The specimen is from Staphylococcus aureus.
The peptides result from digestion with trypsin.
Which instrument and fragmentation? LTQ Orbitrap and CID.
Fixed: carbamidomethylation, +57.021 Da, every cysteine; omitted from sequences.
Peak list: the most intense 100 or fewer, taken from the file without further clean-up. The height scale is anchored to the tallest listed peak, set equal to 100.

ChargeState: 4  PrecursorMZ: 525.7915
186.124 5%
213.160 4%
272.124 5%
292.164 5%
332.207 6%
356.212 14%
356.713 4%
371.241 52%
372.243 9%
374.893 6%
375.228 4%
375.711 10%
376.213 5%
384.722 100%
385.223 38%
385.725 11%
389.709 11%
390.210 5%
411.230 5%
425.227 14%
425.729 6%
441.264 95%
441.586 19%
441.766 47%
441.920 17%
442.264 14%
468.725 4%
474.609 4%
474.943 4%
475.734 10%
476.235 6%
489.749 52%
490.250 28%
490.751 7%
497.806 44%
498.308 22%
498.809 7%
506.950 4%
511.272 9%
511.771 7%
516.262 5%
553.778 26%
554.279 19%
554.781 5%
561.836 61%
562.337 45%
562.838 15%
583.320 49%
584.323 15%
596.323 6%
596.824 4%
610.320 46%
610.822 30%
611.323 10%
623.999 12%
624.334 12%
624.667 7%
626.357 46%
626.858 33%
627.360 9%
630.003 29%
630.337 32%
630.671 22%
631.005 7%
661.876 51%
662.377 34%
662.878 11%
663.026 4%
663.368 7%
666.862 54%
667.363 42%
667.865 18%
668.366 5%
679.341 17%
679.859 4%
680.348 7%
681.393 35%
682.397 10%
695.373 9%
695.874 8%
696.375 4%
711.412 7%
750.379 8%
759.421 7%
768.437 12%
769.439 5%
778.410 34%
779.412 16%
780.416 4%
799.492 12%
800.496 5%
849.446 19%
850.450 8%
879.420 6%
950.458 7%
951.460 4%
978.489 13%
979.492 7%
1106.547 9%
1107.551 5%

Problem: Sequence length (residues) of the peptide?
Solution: It contains 20 residues.

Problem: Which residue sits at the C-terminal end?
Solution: Arginine, i.e. R.

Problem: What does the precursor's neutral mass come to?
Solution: The calculation (m/z − 1.00728) × 4 returns 2099.137 Da.

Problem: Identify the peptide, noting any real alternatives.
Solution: LVEHEAVAEAGIIGKPDPVR - 99%

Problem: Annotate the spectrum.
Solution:
186.124	y3²⁺
213.160	b2
272.124	int. AEA
292.164	y5²⁺
332.207	y9³⁺
356.212	y6²⁺
356.713	y6²⁺ iso1
371.241	y3
372.243	y3 iso1
374.893	y11³⁺
375.228	y11³⁺ iso1
384.722	y7²⁺
385.223	y7²⁺ iso1
385.725	y7²⁺ iso2
389.709	b7²⁺
390.210	b7²⁺ iso1
425.227	b8²⁺
425.729	b8²⁺ iso1
441.264	y8²⁺
441.586	y13³⁺
441.766	y8²⁺ iso1
441.920	y13³⁺ iso1
442.264	y8²⁺ iso2
474.609	y14³⁺
474.943	y14³⁺ iso1
489.749	b9²⁺
490.250	b9²⁺ iso1
490.751	b9²⁺ iso2
497.806	y9²⁺
498.308	y9²⁺ iso1
498.809	y9²⁺ iso2
516.262	b10-H2O²⁺
553.778	b11²⁺
554.279	b11²⁺ iso1
554.781	b11²⁺ iso2
561.836	y11²⁺
562.337	y11²⁺ iso1
562.838	y11²⁺ iso2
583.320	y5
584.323	y5 iso1
610.320	b12²⁺
610.822	b12²⁺ iso1
611.323	b12²⁺ iso2
626.357	y12²⁺
626.858	y12²⁺ iso1
627.360	y12²⁺ iso2
630.003	y18³⁺
630.337	y18³⁺ iso1
630.671	y18³⁺ iso2
631.005	y18³⁺ iso3
661.876	y13²⁺
662.377	y13²⁺ iso1
662.878	y13²⁺ iso2
663.026	y19³⁺
666.862	b13²⁺
667.363	b13²⁺ iso1
667.865	b13²⁺ iso2
668.366	b13²⁺ iso3
679.341	b6
680.348	b6 iso1
695.373	b14²⁺
695.874	b14²⁺ iso1
696.375	b14²⁺ iso2
711.412	y6
759.421	b15²⁺
768.437	y7
769.439	y7 iso1
778.410	b7
779.412	b7 iso1
780.416	b7 iso2
849.446	b8
850.450	b8 iso1
978.489	b9
979.492	b9 iso1
1106.547	b11
1107.551	b11 iso1

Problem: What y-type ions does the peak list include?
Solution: y3, y5, y6, y7, y8, y9, y11, y12, y13, y14, y18 and y19.

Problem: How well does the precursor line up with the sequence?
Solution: Theory gives m/z 525.7917; the error is then -0.3 ppm.